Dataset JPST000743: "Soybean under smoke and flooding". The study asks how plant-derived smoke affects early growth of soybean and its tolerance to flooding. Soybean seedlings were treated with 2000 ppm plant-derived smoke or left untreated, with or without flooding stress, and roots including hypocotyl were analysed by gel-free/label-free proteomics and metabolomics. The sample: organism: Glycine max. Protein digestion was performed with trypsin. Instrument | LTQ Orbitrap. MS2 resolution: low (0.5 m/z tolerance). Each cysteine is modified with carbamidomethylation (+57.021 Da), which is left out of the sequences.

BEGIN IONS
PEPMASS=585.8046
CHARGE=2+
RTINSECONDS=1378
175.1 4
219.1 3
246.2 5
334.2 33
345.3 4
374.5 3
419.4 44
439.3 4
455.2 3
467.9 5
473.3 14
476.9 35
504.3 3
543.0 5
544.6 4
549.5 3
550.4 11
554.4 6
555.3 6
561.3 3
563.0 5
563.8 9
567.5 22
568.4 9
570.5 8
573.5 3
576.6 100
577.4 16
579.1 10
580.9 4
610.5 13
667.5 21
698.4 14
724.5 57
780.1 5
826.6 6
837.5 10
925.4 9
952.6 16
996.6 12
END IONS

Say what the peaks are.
{"y1": 175.1, "y2": 246.2, "y3": 345.3, "y4": 473.3, "y5": 610.5, "y6": 667.5, "y7": 724.5, "y8": 837.5, "y8²⁺": 419.4, "y9": 952.6, "y9²⁺": 476.9, "y10²⁺": 550.4, "b2": 219.1, "b3": 334.2, "b5": 504.3, "b6": 561.3, "b7": 698.4, "b8": 826.6, "b9": 925.4, "b10": 996.6, "y9-H2O²⁺": 467.9, "precursor-H2O²⁺": 576.6}

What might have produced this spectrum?
AFDLGGHQVAR - very strong, 99%

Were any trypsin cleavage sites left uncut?
Zero.

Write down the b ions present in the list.
b2, b3, b5, b6, b7, b8, b9 and b10.

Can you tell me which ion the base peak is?
m/z 576.6 is assigned as precursor-H2O²⁺, that is, the whole peptide after loss of water.

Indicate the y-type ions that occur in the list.
y1, y2, y3, y4, y5, y6, y7, y8, y9 and y10.